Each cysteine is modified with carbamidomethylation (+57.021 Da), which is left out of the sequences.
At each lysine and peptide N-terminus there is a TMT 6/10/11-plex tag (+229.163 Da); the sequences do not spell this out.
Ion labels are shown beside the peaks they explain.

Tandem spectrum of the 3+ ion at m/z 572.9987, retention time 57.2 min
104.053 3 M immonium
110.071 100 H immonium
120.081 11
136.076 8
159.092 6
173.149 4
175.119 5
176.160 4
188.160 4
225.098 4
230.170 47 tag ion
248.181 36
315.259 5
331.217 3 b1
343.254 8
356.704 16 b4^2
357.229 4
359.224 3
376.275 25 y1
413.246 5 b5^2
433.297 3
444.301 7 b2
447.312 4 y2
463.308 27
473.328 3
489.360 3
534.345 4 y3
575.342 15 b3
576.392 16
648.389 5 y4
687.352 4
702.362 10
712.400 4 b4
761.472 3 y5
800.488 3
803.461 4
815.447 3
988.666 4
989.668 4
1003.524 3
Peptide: TIMHLMINSAK, 0.99
Modifications: only the fixed ones
Calculated monoisotopic mass: 1715.9832 Da
Share of listed intensity explained: 56%
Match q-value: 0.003
Observed mass: 1715.974 Da
Stretches of unproven order: none

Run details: Derived from Oreochromis niloticus niloticus. Sample conditions: fraction: 10. The protease here was trypsin. Mass spectrometer: Q Exactive. Fragmentation method: HCD.